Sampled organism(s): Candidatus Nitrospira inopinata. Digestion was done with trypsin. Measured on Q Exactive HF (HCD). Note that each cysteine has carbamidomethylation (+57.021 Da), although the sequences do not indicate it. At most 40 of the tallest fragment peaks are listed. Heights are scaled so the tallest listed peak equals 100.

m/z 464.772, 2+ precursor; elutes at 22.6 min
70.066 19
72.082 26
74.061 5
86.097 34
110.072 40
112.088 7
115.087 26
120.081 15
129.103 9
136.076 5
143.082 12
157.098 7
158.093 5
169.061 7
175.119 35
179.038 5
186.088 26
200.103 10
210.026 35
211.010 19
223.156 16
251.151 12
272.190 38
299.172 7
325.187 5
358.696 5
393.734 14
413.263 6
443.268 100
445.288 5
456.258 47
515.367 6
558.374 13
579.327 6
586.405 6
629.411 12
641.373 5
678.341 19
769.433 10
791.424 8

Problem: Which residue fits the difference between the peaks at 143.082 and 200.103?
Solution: Observed 57.021, residue mass 57.021, matched to glycine (G).

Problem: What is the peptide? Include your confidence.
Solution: [+43.0058]-VGADIVRR (high)

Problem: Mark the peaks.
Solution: 456.26 (parent-NH3 2+) | 272.19 (y4 2+) | 175.12 (y1) | 86.10 (immonium L/I) | 72.08 (immonium V) | 115.09 (a1) | 393.73 (y7 2+) | 143.08 (b1) | 769.43 (y7-NH3) | 200.10 (b2) | 112.09 (immonium R-NH3) | 413.26 (y3-NH3) | 158.09 (y1-NH3) | 641.37 (y5-NH3)

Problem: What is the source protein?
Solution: Chaperonin GroEL (groEL, A0A0S4KTZ1), residues 437 to 444.

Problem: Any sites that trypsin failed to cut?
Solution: 1 missed: after R7.

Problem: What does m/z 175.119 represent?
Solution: m/z 175.119 is y1: the last residue (R), charge 1+.

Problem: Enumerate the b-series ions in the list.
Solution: b1 and b2.